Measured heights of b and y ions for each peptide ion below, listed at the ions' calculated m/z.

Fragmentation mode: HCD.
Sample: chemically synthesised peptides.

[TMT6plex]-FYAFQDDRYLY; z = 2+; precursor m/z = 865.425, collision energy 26
295.17 40 y2
377.24 230 b1
540.30 180 b2
611.34 170 b3
614.33 450 y4
636.81 310 b8 2+
718.35 120 b9 2+
729.36 999 y5
758.41 150 b4
774.89 699 b10 2+
844.38 80 y6
886.47 120 b5
972.44 70 y7
1001.49 989 b6
1116.52 350 b7
1119.51 130 y8
1190.55 180 y9
1353.61 340 y10

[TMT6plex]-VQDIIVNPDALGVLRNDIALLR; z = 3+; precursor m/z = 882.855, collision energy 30
175.12 272 y1
329.24 227 b1
457.30 91 b2
572.32 363 b3
585.41 409 y5
685.41 136 b4
712.44 999 y13 2+
798.49 182 b5
814.48 45 y7
818.48 91 y15 2+
875.50 45 y16 2+
897.56 182 b6
925.04 136 y17 2+
981.58 136 y18 2+
1011.60 182 b7
1031.58 545 b17 2+
1038.12 500 y19 2+
1088.12 45 b18 2+
1095.63 136 y20 2+
1123.64 136 b19 2+
1159.66 363 y21 2+
1180.18 136 b20 2+
1223.68 318 b9
1236.72 227 b21 2+

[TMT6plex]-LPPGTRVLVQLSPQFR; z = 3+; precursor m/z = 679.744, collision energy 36
175.12 204 y1
322.19 20 y2
343.25 652 b1
426.27 102 b6 2+
440.31 20 b2
532.34 20 b8 2+
547.30 82 y4
581.88 41 b9 2+
594.38 41 b4
634.33 102 y5
645.91 102 b10 2+
695.43 20 b5
702.45 61 b11 2+
745.97 143 b12 2+
747.41 102 y6
799.46 122 y14 2+
847.99 999 y15 2+
858.52 61 b14 2+
875.47 143 y7
932.06 41 b15 2+
974.54 102 y8
1087.63 82 y9
1186.69 82 y10

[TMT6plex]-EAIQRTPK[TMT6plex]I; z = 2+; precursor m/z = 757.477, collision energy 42
359.21 639 b1
430.25 659 b2
543.33 380 b3
578.37 310 y8 2+
586.41 999 y3
671.39 390 b4
687.46 390 y4
827.49 280 b5
928.54 100 b6
971.62 90 y6
1155.74 190 y8

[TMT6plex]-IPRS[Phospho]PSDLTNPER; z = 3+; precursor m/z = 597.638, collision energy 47
175.12 849 y1
298.71 450 b3 2+
304.16 20 y2
343.25 999 b1
365.20 20 y6 2+
382.21 60 b4 2+
401.21 270 y3
440.31 30 b2
515.26 110 y4
531.76 80 b7 2+
616.30 140 y5
729.39 310 y6
844.42 60 y7
931.45 40 y8
1028.50 90 y9

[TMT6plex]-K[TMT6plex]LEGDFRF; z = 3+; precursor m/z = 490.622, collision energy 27
166.09 20 y1
294.22 20 b1 2+
322.19 90 y2
350.76 10 b2 2+
415.28 40 b3 2+
443.79 10 b4 2+
469.26 410 y3
501.31 999 b5 2+
574.84 30 b6 2+
641.30 10 y5

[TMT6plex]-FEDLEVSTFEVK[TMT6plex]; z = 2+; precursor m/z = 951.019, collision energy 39
376.28 669 y1
377.24 250 b1
475.34 420 y2
506.28 250 b2
604.39 180 y3
621.31 999 b3
734.39 220 b4
751.46 140 y4
852.50 90 y5
863.43 549 b5
939.53 210 y6
962.50 210 b6
1038.60 110 y7
1049.54 90 b7
1150.58 40 b8
1167.65 50 y8
1280.73 70 y9
1297.65 20 b9
1395.76 20 y10
1426.69 50 b10
1525.76 20 b11

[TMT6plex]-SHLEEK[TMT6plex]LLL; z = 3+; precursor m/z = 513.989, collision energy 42
132.10 20 y1
227.63 200 b2 2+
245.19 30 y2
284.18 150 b3 2+
317.20 150 b1
348.70 390 b4 2+
413.22 330 b5 2+
454.26 999 b2
487.31 140 y6 2+
567.35 80 b3
591.85 170 b6 2+
648.39 20 b7 2+
696.39 50 b4
715.53 20 y4
825.43 30 b5
844.57 20 y5

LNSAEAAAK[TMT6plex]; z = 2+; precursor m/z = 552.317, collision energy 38
228.13 430 b2
315.17 230 b3
376.28 679 y1
386.20 30 b4
447.31 979 y2
515.25 30 b5
518.35 989 y3
589.39 999 y4
718.43 539 y5
789.47 190 y6
876.50 220 y7

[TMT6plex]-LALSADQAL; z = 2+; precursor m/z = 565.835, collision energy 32
132.10 320 y1
203.14 360 y2
343.25 70 b1
414.29 200 b2
527.38 869 b3
614.41 859 b4
685.44 989 b5
800.47 999 b6
928.53 549 b7
999.57 130 b8

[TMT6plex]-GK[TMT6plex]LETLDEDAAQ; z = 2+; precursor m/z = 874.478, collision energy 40
147.08 290 y1
218.11 130 y2
287.19 30 b1
550.86 100 b6 2+
608.37 729 b7 2+
644.45 80 b2
672.89 150 b8 2+
730.41 999 b9 2+
757.53 30 b3
765.92 70 b10 2+
886.58 90 b4
987.62 50 b5
1100.71 10 b6
1215.73 60 b7
1459.80 60 b9
1530.84 10 b10